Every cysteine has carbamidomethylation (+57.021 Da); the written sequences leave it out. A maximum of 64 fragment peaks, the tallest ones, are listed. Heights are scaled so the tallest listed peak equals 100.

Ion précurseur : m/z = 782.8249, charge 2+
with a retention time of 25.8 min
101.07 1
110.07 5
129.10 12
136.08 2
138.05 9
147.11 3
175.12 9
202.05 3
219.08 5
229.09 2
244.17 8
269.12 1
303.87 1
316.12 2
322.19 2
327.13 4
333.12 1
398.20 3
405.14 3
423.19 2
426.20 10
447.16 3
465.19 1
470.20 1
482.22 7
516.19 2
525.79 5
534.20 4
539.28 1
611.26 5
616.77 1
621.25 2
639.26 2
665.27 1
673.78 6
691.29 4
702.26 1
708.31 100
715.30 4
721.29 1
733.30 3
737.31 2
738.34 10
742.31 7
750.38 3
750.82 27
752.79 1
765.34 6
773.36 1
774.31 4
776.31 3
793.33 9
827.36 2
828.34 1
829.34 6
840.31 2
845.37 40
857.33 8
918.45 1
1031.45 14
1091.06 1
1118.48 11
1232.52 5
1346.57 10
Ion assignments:
mz,ion
175.12,y1 +R
322.19,y2 +F
482.22,y3 +C
611.26,y4 +E
708.31,y5 +P
845.37,y6 +H
423.19,y6++
1031.45,y7 +W
1118.48,y8 +S
1232.52,y9 +N
616.77,y9++
1346.57,y10 +N
673.78,y10++
219.08,b2 +AM(ox)
333.12,b3 +N
447.16,b4 +N
534.20,b5 +S
857.33,b7 +WH
465.19,y3-NH3
691.29,y5-NH3
827.36,y6-H2O
828.34,y6-NH3
665.27,y10-NH3++
269.12,b3-CH4SO
470.20,b5-CH4SO
516.19,b5-H2O
793.33,b7-CH4SO
840.31,b7-NH3
829.34,a7
750.82,precursor-CH4SO++
774.31,precursor-NH3++
229.09,internal NN
316.12,internal NNS
110.07,Imm-H
What it could be:
- AM(ox)NNSWHPECFR [almost certain]
Modified residues: oxidation on M2; Chemical formula: C66H93N21O20S2; Calculated monoisotopic mass: 1563.6347 Da; Error: +0.3 ppm; Explained intensity: 73%; Cleavages seen: 10 of 11; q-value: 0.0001; Measured neutral mass: 1563.635 Da; Residues the ladder does not order: A1-M2

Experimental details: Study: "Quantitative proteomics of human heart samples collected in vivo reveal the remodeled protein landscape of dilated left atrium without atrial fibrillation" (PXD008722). Species of origin: Homo sapiens. The sample: material: right atrium biopsy; clinical group: mitral valve regurgitation; fraction: 4. Digestion of the proteins employed trypsin. MS/MS on Q Exactive, fragmentation by HCD.